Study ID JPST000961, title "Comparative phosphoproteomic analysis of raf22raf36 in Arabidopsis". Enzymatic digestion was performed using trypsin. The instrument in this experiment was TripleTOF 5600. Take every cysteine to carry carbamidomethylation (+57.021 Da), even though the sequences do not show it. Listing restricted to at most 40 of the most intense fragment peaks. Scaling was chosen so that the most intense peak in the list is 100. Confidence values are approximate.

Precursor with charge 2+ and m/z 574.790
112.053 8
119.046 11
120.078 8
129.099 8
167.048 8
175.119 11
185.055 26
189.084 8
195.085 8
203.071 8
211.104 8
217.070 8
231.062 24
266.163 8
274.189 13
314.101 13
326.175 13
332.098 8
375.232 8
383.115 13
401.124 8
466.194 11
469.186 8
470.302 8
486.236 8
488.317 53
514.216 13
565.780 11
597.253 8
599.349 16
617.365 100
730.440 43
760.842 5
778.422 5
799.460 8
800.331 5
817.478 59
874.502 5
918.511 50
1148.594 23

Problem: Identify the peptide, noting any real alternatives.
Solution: DDTSLETIVR - 0.99

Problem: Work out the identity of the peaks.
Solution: [(175.119, "y1"), (274.189, "y2"), (488.317, "y4"), (617.365, "y5"), (730.440, "y6"), (817.478, "y7"), (918.511, "y8"), (231.062, "b2"), (470.302, "y4-H2O"), (599.349, "y5-H2O"), (799.460, "y7-H2O"), (314.101, "b3-H2O"), (401.124, "b4-H2O"), (514.216, "b5-H2O"), (565.780, "precursor-H2O++")]

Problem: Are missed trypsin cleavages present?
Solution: Zero.

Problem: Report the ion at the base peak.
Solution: Ion y5 is the peak at m/z 617.365: the last 5 residues (ETIVR), charge 1+.

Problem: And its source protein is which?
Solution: Glycylpeptide N-tetradecanoyltransferase 1 (NMT1, Q9LTR9), residues 27 to 36.

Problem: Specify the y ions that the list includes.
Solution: y1, y2, y4, y5, y6, y7 and y8.